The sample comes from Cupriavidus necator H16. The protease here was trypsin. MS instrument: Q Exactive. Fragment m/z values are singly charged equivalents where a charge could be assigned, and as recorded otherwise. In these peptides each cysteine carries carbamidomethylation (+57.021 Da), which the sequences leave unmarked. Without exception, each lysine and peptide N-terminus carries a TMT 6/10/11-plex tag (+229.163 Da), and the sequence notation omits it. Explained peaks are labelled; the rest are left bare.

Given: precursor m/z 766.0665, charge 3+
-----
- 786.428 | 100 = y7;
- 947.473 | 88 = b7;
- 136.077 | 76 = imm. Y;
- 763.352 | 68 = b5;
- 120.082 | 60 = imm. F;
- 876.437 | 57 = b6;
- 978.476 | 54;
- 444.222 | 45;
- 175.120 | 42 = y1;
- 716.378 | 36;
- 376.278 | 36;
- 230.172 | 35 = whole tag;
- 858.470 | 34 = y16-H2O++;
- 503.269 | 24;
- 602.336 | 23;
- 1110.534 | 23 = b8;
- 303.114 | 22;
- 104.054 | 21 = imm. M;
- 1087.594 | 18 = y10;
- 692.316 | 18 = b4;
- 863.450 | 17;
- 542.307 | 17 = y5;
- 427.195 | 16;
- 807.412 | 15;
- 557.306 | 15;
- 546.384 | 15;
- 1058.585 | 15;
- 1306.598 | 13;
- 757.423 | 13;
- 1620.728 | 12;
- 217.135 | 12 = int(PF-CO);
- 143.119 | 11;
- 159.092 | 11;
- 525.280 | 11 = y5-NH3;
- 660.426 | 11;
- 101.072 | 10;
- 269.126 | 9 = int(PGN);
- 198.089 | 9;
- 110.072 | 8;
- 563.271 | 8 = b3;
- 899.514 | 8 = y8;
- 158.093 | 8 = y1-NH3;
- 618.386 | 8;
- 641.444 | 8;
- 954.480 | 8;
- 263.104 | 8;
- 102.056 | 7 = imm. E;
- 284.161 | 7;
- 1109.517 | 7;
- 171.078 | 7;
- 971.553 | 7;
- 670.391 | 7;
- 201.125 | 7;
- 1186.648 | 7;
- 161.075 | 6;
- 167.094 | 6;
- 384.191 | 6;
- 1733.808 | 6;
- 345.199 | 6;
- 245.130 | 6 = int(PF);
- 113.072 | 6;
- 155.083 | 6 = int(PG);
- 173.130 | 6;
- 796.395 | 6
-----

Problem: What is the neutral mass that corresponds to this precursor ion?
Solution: The calculation (m/z − 1.00728) × 3 returns 2295.178 Da.

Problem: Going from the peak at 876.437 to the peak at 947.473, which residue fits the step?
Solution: The separation is 71.036, consistent with alanine (A) at residue mass 71.037.

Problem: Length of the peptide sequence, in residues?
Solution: The peptide has 19 residues.

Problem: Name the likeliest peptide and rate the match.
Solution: {"MSDEALAYVSTLPFPGNVR": "firm, 99%"}

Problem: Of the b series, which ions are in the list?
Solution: b3, b4, b5, b6, b7 and b8.

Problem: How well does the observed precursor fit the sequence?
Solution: The error is +0.2 ppm, given a calculated m/z of 766.0663.